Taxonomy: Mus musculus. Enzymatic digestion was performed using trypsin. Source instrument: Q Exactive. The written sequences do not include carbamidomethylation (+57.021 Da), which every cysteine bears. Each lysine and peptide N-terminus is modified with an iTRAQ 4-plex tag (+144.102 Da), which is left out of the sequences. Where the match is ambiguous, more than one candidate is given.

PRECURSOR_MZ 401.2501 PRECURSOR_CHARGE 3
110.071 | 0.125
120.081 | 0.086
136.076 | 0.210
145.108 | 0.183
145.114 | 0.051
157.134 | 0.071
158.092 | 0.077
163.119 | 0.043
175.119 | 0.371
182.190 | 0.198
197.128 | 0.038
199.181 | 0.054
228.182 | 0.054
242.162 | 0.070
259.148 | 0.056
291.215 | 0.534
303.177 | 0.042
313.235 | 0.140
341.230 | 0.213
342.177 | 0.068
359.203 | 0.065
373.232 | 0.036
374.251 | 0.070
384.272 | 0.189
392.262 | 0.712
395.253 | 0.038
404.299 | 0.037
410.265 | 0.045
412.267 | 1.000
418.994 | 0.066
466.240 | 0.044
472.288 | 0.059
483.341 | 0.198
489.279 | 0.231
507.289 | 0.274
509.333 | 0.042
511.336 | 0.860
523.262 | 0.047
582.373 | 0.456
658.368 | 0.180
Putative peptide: PVAVALDTK
Posterior probability: 0.99
Bonds covered: 8 of 8
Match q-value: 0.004
From protein: Pyruvate kinase PKM (Pkm, P52480)
Location: 107-115
Protein's organism: Mus musculus
Stretches of unproven order: none
Marked peaks:
145.108: tag ion
242.162: b1
291.215: y1
313.235: a2
341.230: b2
374.251: y2-H2O
384.272: a3
392.262: y2
412.267: b3
483.341: a4
489.279: y3-H2O
507.289: y3
511.336: b4
582.373: b5